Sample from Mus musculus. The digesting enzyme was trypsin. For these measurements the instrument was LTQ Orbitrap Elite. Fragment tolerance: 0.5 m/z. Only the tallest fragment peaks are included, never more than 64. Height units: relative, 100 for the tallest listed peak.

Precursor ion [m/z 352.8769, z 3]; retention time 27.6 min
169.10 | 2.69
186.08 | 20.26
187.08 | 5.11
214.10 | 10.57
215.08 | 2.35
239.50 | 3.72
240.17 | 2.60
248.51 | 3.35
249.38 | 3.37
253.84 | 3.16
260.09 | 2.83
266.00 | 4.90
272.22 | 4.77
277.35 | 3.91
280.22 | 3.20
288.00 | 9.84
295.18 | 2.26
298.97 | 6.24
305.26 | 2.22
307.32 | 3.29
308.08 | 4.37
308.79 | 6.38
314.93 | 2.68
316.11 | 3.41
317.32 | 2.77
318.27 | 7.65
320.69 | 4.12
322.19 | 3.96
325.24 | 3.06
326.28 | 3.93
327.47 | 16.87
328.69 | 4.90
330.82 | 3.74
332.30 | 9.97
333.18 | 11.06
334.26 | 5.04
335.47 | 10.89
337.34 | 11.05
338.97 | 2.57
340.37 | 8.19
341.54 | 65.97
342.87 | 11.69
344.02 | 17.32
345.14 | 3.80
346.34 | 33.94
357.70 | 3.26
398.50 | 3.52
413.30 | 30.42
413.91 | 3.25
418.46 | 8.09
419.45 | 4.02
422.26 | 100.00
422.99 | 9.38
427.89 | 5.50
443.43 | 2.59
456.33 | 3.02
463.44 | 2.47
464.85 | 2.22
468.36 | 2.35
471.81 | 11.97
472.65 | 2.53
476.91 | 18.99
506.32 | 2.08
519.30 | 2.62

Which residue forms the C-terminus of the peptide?
R, that is, arginine.

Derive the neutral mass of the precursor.
First m/z − 1.00728, then × 3: 1055.609 Da.

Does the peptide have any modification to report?
Yes, list carbamidomethylation on K6.

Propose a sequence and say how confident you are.
NVEAIK[+57.0215]GLR
Assignment confidence: 85%
Could also be: anything else (prob. 15%)

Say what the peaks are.
- y(2), 288.00
- y(7)^2+, 422.26
- y(8)^2+, 471.81
- b(2), 214.10
- b(3), 342.87
- y(7)-18^2+, 413.30
- a(2), 186.08

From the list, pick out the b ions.
b2 and b3.